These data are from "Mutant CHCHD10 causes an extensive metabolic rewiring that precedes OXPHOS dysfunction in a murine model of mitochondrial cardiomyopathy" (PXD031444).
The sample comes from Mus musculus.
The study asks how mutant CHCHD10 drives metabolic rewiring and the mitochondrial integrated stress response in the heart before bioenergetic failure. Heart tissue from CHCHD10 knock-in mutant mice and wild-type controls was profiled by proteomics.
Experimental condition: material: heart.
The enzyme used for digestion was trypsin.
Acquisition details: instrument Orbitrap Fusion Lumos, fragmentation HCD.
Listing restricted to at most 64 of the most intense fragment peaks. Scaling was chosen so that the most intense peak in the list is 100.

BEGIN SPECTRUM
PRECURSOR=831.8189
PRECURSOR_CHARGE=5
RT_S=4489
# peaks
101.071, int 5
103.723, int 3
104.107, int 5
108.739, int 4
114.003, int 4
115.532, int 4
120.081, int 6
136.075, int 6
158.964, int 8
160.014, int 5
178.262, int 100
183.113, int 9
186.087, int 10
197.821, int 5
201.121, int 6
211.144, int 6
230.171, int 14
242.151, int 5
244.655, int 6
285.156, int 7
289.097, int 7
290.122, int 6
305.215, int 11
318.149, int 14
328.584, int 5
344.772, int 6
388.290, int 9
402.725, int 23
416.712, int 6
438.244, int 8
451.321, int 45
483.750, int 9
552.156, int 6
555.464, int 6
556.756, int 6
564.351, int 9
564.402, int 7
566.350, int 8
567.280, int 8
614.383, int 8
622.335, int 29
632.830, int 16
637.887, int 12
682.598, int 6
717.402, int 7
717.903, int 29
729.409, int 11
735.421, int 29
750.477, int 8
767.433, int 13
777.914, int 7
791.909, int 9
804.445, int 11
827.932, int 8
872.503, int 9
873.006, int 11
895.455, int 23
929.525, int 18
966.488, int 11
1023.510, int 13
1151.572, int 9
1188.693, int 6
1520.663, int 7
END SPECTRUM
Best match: [TMTpro]-STELC[Carbamidomethyl]AGQLAGGVDSC[Carbamidomethyl]QGDSGGPLVC[Carbamidomethyl]FEK[TMTpro]DK[TMTpro], probable
Modified residues: a TMTpro tag on the N-terminus, carbamidomethylation on C5, carbamidomethylation on C16, carbamidomethylation on C26, a TMTpro tag on K29 and a TMTpro tag on K31 | Theoretical neutral mass: 4154.0540 Da | Mass error: +1.0 ppm | Matched intensity: 45% | Cleavages seen: 14 of 30 | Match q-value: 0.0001 | Species: Mus musculus | Observed mass: 4154.058 Da | Order not fixed by the main ion series: S1-E3, L9-S20, P23-L24, E28-K29
Fragment ions:
451.321 → y1
717.903 → y6^2
622.335 → b3
735.421 → b4
895.455 → b5
929.525 → y11^2
767.433 → y7^2
1023.510 → b7
637.887 → y5^2
966.488 → b6
305.215 → intact tag
873.006 → y9^2+i
186.087 → internal AGG
1151.572 → b8
564.351 → y4^2
872.503 → y9^2
566.350 → y2
289.097 → internal C[Carbamidomethyl]AG
717.402 → b4-H2O
285.156 → internal AGGV
120.081 → imm. F
101.071 → imm. Q
242.151 → internal LAG